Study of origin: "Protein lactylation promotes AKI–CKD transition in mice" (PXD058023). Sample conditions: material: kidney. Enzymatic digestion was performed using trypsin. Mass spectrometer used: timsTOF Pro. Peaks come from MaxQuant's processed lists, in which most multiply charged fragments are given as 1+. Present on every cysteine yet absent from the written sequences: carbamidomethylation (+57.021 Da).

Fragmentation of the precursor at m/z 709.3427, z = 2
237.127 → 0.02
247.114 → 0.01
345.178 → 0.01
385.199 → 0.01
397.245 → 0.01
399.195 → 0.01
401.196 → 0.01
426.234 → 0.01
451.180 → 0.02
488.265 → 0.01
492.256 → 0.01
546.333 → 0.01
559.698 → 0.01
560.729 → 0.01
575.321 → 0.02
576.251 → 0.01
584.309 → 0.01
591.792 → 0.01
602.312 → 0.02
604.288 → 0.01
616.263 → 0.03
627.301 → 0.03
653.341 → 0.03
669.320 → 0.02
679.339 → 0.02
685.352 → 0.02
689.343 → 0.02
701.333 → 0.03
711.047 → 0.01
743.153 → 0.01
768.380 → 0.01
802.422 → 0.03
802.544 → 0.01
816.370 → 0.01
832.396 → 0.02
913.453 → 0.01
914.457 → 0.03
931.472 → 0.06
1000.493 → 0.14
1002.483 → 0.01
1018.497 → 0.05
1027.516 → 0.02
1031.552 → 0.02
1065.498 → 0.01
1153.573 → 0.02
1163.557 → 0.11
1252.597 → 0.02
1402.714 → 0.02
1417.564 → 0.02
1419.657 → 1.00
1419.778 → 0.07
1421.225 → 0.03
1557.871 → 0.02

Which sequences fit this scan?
{"VSSK(hib)NSLESYAF": "very likely, 90%"}

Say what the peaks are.
237.127: y2 | 345.178: b6²⁺ | 451.180: internal ESYA | 488.265: b4 | 584.309: b5-H2O | 602.312: b5 | 616.263: y5 | 689.343: b6 | 802.422: b7 | 816.370: y7 | 913.453: b8-H2O | 914.457: b8-NH3 | 931.472: b8 | 1000.493: b9-H2O | 1018.497: b9 | 1163.557: b10-H2O | 1252.597: b11